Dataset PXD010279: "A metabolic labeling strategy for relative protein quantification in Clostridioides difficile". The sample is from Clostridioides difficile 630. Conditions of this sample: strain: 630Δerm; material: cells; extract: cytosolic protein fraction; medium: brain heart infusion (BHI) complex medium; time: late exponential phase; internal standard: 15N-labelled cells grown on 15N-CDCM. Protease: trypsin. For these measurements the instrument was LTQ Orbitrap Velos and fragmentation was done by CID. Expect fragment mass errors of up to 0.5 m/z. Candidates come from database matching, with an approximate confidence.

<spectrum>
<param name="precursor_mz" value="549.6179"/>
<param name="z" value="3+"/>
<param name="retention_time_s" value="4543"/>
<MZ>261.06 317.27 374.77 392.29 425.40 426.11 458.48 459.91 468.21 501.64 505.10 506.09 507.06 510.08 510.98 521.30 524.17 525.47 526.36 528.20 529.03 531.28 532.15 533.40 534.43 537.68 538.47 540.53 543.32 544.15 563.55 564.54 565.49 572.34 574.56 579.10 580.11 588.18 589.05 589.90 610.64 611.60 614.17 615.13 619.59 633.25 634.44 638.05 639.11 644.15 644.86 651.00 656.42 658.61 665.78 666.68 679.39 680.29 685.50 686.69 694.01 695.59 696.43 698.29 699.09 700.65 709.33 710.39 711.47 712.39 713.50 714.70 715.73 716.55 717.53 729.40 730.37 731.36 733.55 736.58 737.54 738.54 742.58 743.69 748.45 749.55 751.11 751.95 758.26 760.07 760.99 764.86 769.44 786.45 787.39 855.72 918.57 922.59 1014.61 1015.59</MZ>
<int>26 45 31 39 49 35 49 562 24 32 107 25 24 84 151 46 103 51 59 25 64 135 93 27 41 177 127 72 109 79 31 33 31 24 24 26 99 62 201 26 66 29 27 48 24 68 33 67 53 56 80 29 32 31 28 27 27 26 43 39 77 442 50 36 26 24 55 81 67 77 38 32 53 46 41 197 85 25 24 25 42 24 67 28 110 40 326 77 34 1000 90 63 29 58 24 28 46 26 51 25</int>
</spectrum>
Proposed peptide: KEGLDADGLDKLMNK, probability 0.99
Molecular formula: C69H119N19O25S
Error: -1.6 ppm
Explained intensity: 43%
Backbone bonds with an ion: 10 of 14
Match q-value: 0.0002
Source protein: Acetate kinase (ackA, Q18B36)
Residues: 257-271
Observed mass: 1645.832 Da
Labelled peaks:
- y3, 392.29
- y8 2+, 459.91
- y4, 505.10
- y4 M+1, 506.09
- b5, 543.32
- y13 2+, 695.59
- b7, 729.40
- b7 M+1, 730.37
- y6, 748.45
- y6 M+1, 749.55
- b14 2+, 751.11
- y14 2+, 760.07
- b8, 786.45
- b8 M+1, 787.39
- y8, 918.57
- b10, 1014.61
- b10 M+1, 1015.59